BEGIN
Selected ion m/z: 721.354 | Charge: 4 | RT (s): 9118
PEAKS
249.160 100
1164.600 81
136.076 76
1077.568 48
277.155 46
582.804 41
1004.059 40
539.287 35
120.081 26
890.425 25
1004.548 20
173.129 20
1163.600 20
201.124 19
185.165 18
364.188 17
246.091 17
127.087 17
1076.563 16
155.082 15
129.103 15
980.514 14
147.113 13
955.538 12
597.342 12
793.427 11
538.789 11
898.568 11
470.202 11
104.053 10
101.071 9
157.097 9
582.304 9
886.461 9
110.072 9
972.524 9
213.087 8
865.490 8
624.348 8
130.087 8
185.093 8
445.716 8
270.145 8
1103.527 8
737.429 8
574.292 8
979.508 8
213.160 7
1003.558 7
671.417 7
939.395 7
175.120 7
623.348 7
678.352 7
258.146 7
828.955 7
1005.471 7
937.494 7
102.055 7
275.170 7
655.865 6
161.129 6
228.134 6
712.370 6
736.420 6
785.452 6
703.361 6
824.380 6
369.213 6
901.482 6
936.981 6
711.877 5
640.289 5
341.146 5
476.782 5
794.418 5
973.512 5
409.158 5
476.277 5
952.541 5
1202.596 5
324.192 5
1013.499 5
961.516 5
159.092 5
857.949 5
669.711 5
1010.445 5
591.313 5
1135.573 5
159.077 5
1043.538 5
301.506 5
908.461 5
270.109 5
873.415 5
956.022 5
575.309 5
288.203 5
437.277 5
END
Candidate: VIGHC[+57.0215]AGEDATDAFQAFH[+57.0215]INPSLVQK
Match probability: 0.35
Competing matches: none of these (0.65)
Neutral mass: 2881.387 Da
Annotation: 101.071 [imm. Q], 102.055 [imm. E], 110.072 [imm. H], 120.081 [imm. F], 129.103 [y1-H2O], 130.087 [y1-NH3], 147.113 [y1], 185.165 [a2], 213.160 [b2], 258.146 [y2-NH3], 275.170 [y2], 470.202 [b9 2+], 591.313 [y15 3+], 655.865 [y11 2+], 671.417 [y6], 785.452 [y7], 793.427 [y13 2+], 824.380 [b8], 828.955 [y14 2+], 886.461 [y15 2+], 936.981 [y16 2+], 939.395 [b9], 1010.445 [b10]

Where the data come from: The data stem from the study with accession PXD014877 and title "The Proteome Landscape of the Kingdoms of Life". Conditions of this sample: organism: Gallus gallus; fraction: high-pH fraction 7. For digestion, trypsin was used. Recorded with HCD fragmentation (instrument: Q Exactive).